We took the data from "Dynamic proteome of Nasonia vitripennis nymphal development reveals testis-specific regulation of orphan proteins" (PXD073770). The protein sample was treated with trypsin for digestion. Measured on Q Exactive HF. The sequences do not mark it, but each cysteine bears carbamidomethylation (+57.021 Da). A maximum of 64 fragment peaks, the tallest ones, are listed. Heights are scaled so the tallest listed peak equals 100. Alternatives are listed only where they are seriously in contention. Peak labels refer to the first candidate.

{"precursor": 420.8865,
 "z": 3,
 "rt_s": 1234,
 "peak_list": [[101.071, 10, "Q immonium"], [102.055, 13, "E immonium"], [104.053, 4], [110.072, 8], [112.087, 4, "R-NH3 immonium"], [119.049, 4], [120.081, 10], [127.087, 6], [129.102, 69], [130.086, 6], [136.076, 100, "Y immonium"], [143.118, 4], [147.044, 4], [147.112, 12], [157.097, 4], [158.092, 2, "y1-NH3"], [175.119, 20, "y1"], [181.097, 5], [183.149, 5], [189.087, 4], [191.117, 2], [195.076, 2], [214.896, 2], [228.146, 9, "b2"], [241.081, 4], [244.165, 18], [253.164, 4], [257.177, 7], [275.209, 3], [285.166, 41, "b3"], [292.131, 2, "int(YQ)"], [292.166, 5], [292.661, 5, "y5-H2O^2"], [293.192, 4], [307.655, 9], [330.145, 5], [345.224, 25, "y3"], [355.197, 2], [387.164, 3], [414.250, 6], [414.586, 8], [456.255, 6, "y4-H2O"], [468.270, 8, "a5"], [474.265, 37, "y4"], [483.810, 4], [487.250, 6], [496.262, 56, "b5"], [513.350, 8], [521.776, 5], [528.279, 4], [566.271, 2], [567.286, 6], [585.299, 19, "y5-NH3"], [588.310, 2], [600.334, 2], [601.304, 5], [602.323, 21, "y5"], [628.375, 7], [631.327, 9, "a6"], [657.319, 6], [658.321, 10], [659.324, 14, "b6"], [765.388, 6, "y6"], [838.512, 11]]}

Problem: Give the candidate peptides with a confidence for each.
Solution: RAGPNYQEGLR (prob. 0.99)
Probable co-eluting peptide: LREEELNEPK (3+, m/z 419.55): y1 147.112; y2 244.165; y4 487.250; b4 528.279; y5 600.334; b5 657.319